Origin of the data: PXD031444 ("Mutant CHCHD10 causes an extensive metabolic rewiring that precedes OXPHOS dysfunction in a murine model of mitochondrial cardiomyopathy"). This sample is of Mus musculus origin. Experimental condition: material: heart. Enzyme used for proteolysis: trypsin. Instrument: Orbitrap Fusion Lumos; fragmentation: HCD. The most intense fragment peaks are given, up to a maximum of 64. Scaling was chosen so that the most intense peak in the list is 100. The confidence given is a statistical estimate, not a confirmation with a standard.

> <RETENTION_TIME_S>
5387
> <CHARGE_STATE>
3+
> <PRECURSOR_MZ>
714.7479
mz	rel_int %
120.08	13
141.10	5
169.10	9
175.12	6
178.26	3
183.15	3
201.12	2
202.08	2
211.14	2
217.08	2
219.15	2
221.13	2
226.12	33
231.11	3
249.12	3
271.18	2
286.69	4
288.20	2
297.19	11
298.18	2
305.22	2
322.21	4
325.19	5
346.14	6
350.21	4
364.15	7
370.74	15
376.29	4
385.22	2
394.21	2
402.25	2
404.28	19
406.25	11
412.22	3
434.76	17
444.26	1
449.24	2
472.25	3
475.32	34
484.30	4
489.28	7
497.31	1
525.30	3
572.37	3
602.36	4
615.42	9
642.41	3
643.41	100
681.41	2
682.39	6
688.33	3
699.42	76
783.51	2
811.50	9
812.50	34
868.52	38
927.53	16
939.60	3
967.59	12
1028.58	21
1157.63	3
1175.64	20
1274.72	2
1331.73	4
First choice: (+304.21)-VAPAPAGVFTDIPISNIR
Est. probability: 99%
Alternatives: none in contention
Mods: a TMTpro tag on the N-terminus
Elemental formula: C92[13C]7H161N23[15N]2O27
Theoretical neutral mass: 2141.2169 Da
Mass error: +2.3 ppm
Share of listed intensity explained: 87%
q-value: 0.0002
Protein's organism: Mus musculus
Observed mass: 2141.222 Da
Order not fixed by the main ion series: P5-A6
Fragment ions: 120.08: imm F; 141.10: int(AP-28); 169.10: int(AP); 175.12: y1; 183.15: int(IP-28); 201.12: int(IS); 202.08: int(SN); 211.14: int(IP); 217.08: int(TD); 221.13: int(FT-28); 226.12: int(PAG); 231.11: int(FT-18); 249.12: int(FT); 271.18: y2-17; 288.20: y2; 298.18: int(PIS); 305.22: cleaved tag; 325.19: int(PAGV); 346.14: int(FTD-18); 350.21: y6^2; 364.15: int(FTD); 376.29: a1; 385.22: y3-17; 394.21: int(PAPAG); 402.25: y3; 404.28: b1; 412.22: int(PISN); 472.25: y4-17; 475.32: b2; 489.28: y4; 525.30: int(PISNI); 572.37: b3; 602.36: y5; 615.42: a4; 643.41: b4; 681.41: y6-18; 682.39: y6-17; 699.42: y6; 783.51: a6; 811.50: b6; 812.50: y7; 868.52: b7; 927.53: y8; 939.60: a8; 967.59: b8; 1028.58: y9; 1157.63: y10-18; 1175.64: y10; 1274.72: y11; 1331.73: y12